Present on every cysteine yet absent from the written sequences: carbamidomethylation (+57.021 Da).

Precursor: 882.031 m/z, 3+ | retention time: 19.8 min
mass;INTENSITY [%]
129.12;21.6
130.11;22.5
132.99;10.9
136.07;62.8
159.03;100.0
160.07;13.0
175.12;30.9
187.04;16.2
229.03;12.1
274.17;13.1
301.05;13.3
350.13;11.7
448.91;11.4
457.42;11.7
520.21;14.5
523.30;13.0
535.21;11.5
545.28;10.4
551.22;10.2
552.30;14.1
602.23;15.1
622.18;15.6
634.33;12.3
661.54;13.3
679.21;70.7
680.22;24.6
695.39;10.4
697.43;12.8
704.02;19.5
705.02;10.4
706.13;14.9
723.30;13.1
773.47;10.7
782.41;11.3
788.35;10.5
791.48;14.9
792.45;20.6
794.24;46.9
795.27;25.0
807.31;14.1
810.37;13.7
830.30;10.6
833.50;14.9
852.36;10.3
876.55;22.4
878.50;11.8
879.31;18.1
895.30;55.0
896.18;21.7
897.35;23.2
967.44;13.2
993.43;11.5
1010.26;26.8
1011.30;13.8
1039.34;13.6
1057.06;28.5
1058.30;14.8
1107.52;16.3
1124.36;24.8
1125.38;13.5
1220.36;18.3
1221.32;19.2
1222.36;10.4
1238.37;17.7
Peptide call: N[Deamidated]GAGLHTASSCYWNNDTDGSCTVR
Conf.: 95%
Mods: deamidation on N1
Formula: C106H158N34O42S2
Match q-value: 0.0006
Protein match: Dynein light chain Tctex-type (Dlc90F, Q94524)
Protein positions: 71-94
Protein's organism: Drosophila melanogaster
Precursor neutral mass: 2643.071 Da
Stretches of unproven order: N1-G4, L5-H6, T7-A8, C11-Y12, C21-T22
Fragment ions: 159.03 immonium W, 679.21 y6, 136.07 immonium Y, 895.30 y8, 794.24 y7, 175.12 y1, 1010.26 y9, 795.27 y7 isotope, 1124.36 y10, 680.22 y6 isotope, 897.35 b10, 896.18 y8 isotope, 1220.36 b12, 879.31 b10-H2O, 1238.37 y11, 622.18 y5, 1011.30 y9 isotope, 810.37 b9, 1039.34 b11-H2O, 1125.38 y10 isotope, 301.05 b4, 274.17 y2, 723.30 b8, 535.21 y4, 551.22 b6

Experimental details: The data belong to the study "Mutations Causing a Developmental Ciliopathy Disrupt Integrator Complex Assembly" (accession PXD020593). Species in the dataset: Drosophila melanogaster and Homo sapiens. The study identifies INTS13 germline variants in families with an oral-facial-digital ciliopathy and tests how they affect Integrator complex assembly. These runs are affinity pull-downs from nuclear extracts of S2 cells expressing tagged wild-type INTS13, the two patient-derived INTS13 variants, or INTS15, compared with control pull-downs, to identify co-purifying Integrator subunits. Nuclear extracts, anti-FLAG agarose immunoprecipitation, S-Trap digestion with trypsin; nanoLC-MS/MS on C18 PepMap column, Orbitrap Fusion, positive mode top-speed DDA with ion-trap CID MS/MS, label free. Protease for the digest: trypsin. Mass spectrometer: Orbitrap Fusion. Fragment m/z values are accurate only to about 0.5.